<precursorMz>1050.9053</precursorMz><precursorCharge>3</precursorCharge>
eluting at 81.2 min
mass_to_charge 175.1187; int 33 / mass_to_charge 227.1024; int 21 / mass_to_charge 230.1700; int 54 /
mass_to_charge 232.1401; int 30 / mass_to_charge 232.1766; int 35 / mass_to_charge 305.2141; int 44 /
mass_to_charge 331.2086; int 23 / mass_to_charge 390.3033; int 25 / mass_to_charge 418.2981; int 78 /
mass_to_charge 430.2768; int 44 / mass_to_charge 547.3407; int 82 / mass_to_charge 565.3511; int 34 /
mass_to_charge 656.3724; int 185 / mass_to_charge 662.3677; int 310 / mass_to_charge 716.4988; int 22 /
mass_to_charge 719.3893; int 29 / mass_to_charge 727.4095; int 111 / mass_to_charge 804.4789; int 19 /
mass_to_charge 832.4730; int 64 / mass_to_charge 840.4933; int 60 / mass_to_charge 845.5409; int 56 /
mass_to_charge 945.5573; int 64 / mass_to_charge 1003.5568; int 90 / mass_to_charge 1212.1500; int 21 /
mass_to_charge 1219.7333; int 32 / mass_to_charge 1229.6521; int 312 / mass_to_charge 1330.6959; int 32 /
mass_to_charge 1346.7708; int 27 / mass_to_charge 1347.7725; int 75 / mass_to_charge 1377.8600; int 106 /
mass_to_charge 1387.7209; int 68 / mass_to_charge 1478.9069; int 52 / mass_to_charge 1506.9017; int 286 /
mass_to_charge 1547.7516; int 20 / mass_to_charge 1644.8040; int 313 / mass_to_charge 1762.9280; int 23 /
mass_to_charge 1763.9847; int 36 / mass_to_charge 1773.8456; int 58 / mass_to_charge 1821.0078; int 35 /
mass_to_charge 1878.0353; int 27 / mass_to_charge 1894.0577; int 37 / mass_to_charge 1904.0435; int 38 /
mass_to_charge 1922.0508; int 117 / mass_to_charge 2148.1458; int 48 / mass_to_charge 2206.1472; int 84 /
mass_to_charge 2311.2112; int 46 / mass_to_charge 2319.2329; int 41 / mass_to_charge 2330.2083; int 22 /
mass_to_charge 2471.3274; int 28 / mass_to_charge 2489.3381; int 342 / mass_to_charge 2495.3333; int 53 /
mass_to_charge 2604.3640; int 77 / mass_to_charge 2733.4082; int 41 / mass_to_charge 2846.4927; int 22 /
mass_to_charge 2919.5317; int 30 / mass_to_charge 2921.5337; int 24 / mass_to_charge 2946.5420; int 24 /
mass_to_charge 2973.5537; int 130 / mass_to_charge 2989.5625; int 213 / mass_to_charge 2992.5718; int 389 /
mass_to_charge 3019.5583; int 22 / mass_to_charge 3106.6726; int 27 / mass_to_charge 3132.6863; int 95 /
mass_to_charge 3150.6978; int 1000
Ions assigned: 175.1187 is y1 +R, 232.1401 is y2 +G, 331.2086 is y3 +V, 430.2768 is y4 +V, 656.3724 is y6 +PE, 727.4095 is y7 +A, 840.4933 is y8 +L, 1003.5568 is y9 +Y, 1229.6521 is y11 +PE, 1330.6959 is y12 +T, 1387.7209 is y13 +G, 1547.7516 is y14 +C(cam), 1644.8040 is y15 +P, 1773.8456 is y16 +E, 2206.1472 is y17 +K(tmtpro), 2319.2329 is y18 +I, 2489.3381 is y20 +GL, 2604.3640 is y21 +N(deam), 2733.4082 is y22 +E, 418.2981 is b1 +(tmtpro)-L, 547.3407 is b2 +E, 662.3677 is b3 +N(deam), 719.3893 is b4 +G, 832.4730 is b5 +L, 945.5573 is b6 +I, 1377.8600 is b7 +K(tmtpro), 1506.9017 is b8 +E, 1763.9847 is b10 +PC(cam), 1821.0078 is b11 +G, 1922.0508 is b12 +T, 2148.1458 is b14 +PE, 2311.2112 is b15 +Y, 2495.3333 is b17 +LA, 2471.3274 is y20-H2O, 1904.0435 is b12-H2O, 390.3033 is a1, 804.4789 is a5, 1478.9069 is a8, 1894.0577 is a12, 3150.6978 is precursor, 227.1024 is EP internal, 716.4988 is GLIK(tmtpro) internal, 305.2141 is intact tag
Likeliest peptide: (tmtpro)-LEN(deam)GLIK(tmtpro)EPC(cam)GTPEYLAPEVVGR
Confidence: secure, 99%
Molecular formula: C128[13C]14H230N30[15N]4O43S
Monoisotopic mass: 3149.6928 Da
Precursor error: +0.4 ppm
Bond coverage: 20 of 22
Protein match: CaM kinase-like vesicle-associated protein (Camkv, Q63092)
Protein's organism: Rattus norvegicus
Observed mass: 3149.694 Da

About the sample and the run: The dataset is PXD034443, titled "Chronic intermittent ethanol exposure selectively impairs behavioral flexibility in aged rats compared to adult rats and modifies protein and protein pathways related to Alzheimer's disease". The sample analysed here came from Rattus norvegicus. Recorded for this sample: material: hippocampus; time: aged (70 weeks old at start); tmt mix: ethanol gavage and water gavage rats; fraction: 22. enzyme=trypsin. The data come from Q Exactive HF.